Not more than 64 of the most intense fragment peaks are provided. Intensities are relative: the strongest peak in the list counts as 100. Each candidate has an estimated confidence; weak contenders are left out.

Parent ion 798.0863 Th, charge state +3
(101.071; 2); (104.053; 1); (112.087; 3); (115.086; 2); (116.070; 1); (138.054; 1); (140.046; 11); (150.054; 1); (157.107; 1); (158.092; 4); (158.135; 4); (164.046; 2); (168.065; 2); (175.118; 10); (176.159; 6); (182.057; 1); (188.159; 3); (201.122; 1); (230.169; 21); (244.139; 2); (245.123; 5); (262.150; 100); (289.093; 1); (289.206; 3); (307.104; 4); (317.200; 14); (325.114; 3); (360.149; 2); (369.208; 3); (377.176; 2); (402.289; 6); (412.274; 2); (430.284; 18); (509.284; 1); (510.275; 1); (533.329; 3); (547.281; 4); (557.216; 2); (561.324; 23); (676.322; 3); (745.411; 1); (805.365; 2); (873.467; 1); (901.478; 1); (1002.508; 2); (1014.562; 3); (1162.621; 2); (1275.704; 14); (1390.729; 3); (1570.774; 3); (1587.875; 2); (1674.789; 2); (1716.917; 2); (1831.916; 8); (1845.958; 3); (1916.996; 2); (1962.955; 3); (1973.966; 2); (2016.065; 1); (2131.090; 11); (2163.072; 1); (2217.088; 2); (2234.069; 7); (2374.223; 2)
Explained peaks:
y1 +R	175.118
y2 +S	262.150
y3 +D	377.176
y5 +AV	547.281
y6 +E	676.322
y7 +E	805.365
y8 +K(+229.16)	1162.621
y9 +I	1275.704
y10 +D	1390.729
y14	1831.916
y15 +M	1962.955
b1 +(+229.16)-S	317.200
b2 +I	430.284
b3 +M	561.324
b5 +PS	745.411
b6 +Q	873.467
b7 +E	1002.508
b10 +DIK(+229.16)	1587.875
b11 +E	1716.917
b12 +E	1845.958
b13 +A	1916.996
b14 +V	2016.065
b15 +D	2131.090
y1-H2O	157.107
y1-NH3	158.092
y2-H2O	244.139
y2-NH3	245.123
y3-NH3	360.149
b2-H2O	412.274
a1	289.206
a2	402.289
a3	533.329
internal PSQED	557.216
Imm-Q	101.071
Imm-M	104.053
Imm-R-NH3	112.087
cleaved tag	230.169
Top hit: (+229.16)-SIMPSQEDIK(+229.16)EEAVDSR, probability 0.99
Molecular formula: C95[13C]8H172N24[15N]2O36S
Theoretical neutral mass: 2391.2357 Da
Share of listed intensity explained: 80%
Cleavages seen: 15 of 16
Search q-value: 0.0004
Species: Nematostella vectensis
Stretches of unproven order: P4-S5

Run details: Origin (species): Nematostella vectensis. Mesoglea decellularized with N-lauryl-sarcosinate and water washes; proteins solubilized in 1 M DTT at 90 °C, TCA precipitated, SP3 trypsin digestion, TMT10plex labelling pooled as TMT9plex, offline high pH RP fractionation, LC-MS/MS on Q Exactive. Proteolysis was carried out with trypsin. Acquisition instrument: Q Exactive.